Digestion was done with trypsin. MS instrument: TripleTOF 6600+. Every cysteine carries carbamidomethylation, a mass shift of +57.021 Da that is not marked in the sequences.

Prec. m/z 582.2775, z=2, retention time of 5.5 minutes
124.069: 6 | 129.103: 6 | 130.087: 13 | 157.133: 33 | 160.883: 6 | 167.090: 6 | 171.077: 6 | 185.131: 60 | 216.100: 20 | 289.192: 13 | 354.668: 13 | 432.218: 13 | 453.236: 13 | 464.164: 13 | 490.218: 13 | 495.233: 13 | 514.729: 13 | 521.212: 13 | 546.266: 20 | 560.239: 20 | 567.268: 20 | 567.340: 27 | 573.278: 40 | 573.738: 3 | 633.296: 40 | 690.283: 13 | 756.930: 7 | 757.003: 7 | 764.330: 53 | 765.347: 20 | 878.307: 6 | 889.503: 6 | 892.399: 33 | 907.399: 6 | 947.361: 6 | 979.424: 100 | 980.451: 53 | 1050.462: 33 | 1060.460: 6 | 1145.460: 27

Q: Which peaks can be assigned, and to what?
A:
157.133  a2
185.131  b2
216.100  internal-SQ
432.218  y3
490.218  y8++
546.266  y4
573.278  parent-H2O++
633.296  y5
764.330  y6
892.399  y7
979.424  y8
1050.462  y9

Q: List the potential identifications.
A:
1) IASQMSNQER (99%)

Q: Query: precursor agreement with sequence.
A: The error is +0.3 ppm, given a calculated m/z of 582.2773.

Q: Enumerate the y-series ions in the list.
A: y3, y4, y5, y6, y7, y8 and y9.